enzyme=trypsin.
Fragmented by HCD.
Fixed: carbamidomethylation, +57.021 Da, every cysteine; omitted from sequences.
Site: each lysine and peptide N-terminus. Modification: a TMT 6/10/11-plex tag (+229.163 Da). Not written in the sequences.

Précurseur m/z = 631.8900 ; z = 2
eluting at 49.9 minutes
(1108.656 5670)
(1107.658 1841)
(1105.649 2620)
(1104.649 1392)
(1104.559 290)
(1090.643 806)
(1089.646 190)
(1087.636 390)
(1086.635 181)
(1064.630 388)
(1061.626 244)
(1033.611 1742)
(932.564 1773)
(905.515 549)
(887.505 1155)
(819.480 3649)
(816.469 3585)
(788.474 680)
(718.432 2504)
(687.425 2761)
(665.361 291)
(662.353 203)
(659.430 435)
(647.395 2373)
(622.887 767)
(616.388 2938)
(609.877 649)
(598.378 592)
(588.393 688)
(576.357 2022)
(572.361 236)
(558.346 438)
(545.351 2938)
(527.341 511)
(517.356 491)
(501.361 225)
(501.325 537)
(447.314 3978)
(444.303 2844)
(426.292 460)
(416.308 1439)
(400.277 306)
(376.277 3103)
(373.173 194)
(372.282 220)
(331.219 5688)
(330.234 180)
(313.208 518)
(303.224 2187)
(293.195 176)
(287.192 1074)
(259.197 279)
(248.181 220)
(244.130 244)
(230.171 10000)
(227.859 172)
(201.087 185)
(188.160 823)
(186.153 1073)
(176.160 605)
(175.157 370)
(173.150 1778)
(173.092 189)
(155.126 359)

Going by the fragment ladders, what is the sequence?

The neutral mass is 1261.765 Da for the 2+ precursor at m/z 631.8900.

The y ladder begins at 19.018 (water plus a proton) and is read from the C-terminus:
y1 376.277: +357.259 = K(+229.16)
y2 447.314: +71.037 = A
y3 576.357: +129.043 = E
y4 647.395: +71.038 = A
y5 718.432: +71.037 = A
y6 819.480: +101.048 = T
y7 932.564: +113.084 = L/I
The last y ion falls 330.21 short of MH+, which corresponds to T with the terminal +229.16

Beginning at a proton (1.007), read the b ions from the N-terminus:
b1 331.219: +330.212 = T with the terminal +229.16
b2 444.303: +113.084 = L/I
b3 545.351: +101.048 = T
b4 616.388: +71.037 = A
b5 687.425: +71.037 = A
b6 816.469: +129.044 = E
b7 887.505: +71.036 = A
Subtracting water and the last b ion from MH+: 357.26 = K(+229.16)

Record: peptide TITAAEAK, matched; mass 1261.765 Da, calculated. Caveat: nothing in these steps tells L from I.

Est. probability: 0.99
Fragment assignments: intact tag = 230.171; b(1) = 331.219; y(2) = 447.314; y(6) = 819.480; b(6) = 816.469; y(1) = 376.277; b(3) = 545.351; b(4) = 616.388; b(2) = 444.303; b(5) = 687.425; y(5) = 718.432; y(4) = 647.395; a(1) = 303.224; y(3) = 576.357; y(7) = 932.564; a(2) = 416.308; b(7) = 887.505; parent-H2O++ = 622.887; a(4) = 588.393; a(6) = 788.474; b(4)-H2O = 598.378; b(3)-H2O = 527.341; a(3) = 517.356; b(2)-H2O = 426.292; y(3)-H2O = 558.346; a(5) = 659.430; int. TAA = 244.130; int. TAAE = 373.173; int. TA = 173.092; int. AE = 201.087